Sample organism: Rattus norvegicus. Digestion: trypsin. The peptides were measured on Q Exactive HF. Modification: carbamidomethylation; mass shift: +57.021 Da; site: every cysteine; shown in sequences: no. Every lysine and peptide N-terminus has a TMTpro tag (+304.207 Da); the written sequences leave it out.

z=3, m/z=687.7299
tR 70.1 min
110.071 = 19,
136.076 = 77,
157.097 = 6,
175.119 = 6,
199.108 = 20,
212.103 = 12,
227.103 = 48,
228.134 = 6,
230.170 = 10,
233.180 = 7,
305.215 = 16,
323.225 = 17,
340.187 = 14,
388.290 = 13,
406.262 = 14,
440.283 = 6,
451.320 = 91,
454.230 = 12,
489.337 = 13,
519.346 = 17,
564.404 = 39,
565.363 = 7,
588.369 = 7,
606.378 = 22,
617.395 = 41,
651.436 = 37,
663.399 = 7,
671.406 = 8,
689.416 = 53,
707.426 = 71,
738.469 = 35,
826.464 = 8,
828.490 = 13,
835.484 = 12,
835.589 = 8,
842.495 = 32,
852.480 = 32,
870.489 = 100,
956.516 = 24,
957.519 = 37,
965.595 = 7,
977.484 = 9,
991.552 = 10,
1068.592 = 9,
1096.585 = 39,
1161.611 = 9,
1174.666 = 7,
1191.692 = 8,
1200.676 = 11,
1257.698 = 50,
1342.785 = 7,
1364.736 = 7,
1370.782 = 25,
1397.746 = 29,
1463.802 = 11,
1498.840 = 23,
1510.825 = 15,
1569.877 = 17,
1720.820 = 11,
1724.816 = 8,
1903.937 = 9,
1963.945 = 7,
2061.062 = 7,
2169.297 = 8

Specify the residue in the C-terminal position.
K, lysine.

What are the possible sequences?
TLSTYPELNSSIK
P(correct): 0.99
Alternatives: none

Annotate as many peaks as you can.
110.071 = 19 ?,
136.076 = 77 Y immonium,
157.097 = 6 ?,
175.119 = 6 ?,
199.108 = 20 internal PE-CO,
212.103 = 12 ?,
227.103 = 48 internal PE,
228.134 = 6 internal LN,
230.170 = 10 ?,
233.180 = 7 ?,
305.215 = 16 whole tag,
323.225 = 17 ?,
340.187 = 14 internal PEL,
388.290 = 13 ?,
406.262 = 14 b1,
440.283 = 6 ?,
451.320 = 91 y1,
454.230 = 12 internal PELN,
489.337 = 13 ?,
519.346 = 17 b2,
564.404 = 39 y2,
565.363 = 7 ?,
588.369 = 7 b3-H2O,
606.378 = 22 b3,
617.395 = 41 ?,
651.436 = 37 y3,
663.399 = 7 ?,
671.406 = 8 ?,
689.416 = 53 b4-H2O,
707.426 = 71 b4,
738.469 = 35 y4,
826.464 = 8 ?,
828.490 = 13 ?,
835.484 = 12 y5-NH3,
835.589 = 8 ?,
842.495 = 32 a5,
852.480 = 32 b5-H2O,
870.489 = 100 b5,
956.516 = 24 ?,
957.519 = 37 ?,
965.595 = 7 y6,
977.484 = 9 ?,
991.552 = 10 ?,
1068.592 = 9 a7,
1096.585 = 39 b7,
1161.611 = 9 ?,
1174.666 = 7 y8-NH3,
1191.692 = 8 y8,
1200.676 = 11 ?,
1257.698 = 50 ?,
1342.785 = 7 ?,
1364.736 = 7 ?,
1370.782 = 25 ?,
1397.746 = 29 ?,
1463.802 = 11 ?,
1498.840 = 23 ?,
1510.825 = 15 ?,
1569.877 = 17 ?,
1720.820 = 11 ?,
1724.816 = 8 ?,
1903.937 = 9 ?,
1963.945 = 7 ?,
2061.062 = 7 ?,
2169.297 = 8 ?